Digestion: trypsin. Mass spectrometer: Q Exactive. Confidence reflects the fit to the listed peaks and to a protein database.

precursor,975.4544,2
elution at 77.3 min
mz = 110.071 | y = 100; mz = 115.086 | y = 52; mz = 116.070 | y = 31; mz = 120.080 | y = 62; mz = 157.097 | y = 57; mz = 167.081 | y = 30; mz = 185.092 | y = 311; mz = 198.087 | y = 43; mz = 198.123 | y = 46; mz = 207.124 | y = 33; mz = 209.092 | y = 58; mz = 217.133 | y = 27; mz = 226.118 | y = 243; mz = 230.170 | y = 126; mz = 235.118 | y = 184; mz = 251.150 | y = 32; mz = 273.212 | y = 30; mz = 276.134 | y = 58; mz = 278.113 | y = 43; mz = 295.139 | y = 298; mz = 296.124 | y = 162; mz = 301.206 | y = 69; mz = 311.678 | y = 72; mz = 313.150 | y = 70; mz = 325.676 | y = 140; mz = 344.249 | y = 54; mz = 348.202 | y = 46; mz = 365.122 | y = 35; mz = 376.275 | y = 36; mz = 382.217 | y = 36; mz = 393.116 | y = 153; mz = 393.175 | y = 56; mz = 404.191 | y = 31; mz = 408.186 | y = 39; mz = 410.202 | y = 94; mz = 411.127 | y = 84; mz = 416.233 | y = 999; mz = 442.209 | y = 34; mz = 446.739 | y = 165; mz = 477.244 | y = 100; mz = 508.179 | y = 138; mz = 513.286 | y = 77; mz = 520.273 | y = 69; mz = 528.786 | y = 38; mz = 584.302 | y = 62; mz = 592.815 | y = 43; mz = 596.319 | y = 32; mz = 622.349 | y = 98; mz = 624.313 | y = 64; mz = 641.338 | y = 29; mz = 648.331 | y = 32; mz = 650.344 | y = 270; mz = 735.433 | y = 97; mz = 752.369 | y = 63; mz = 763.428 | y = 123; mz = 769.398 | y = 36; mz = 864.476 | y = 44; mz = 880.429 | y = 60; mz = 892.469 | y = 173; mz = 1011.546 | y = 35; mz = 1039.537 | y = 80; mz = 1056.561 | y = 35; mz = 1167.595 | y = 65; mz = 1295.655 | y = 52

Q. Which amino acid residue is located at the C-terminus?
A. P = proline.

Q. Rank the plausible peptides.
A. {"(tmt)-ADPHLEFQQFPQS(ph)P": "99%"}

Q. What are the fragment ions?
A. 416.233 b2, 185.092 y2-98, 650.344 b4, 226.118 internal PQ, 235.118 internal PH, 892.469 b6, 393.116 y3-18, 508.179 y4, 230.170 cleaved tag, 763.428 b5, 110.071 H immonium, 477.244 internal PHLE, 622.349 a4, 735.433 a5, 410.202 y4-98, 411.127 y3, 1039.537 b7, 513.286 b3, 313.150 y3-98, 301.206 b1, 520.273 b7(2+), 1167.595 b8, 624.313 internal PHLEF, 752.369 internal PHLEFQ, 120.080 F immonium, 584.302 b8(2+), 276.134 internal FQ, 1295.655 b9, 348.202 internal PHL, 198.123 internal PQ-28, 864.476 a6, 1011.546 a7, 207.124 internal PH-28, 648.331 b9(2+), 251.150 internal HL, 404.191 internal FQQ, 116.070 y1, 273.212 a1

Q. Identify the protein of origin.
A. Proton-coupled folate transporter (SLC46A1, Q96NT5), residues 446 to 459.

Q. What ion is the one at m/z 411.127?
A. The ion y3 gives the peak at m/z 411.127; it corresponds to the last 3 residues (QSP), charge 1+.

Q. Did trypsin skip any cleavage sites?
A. Count: 0.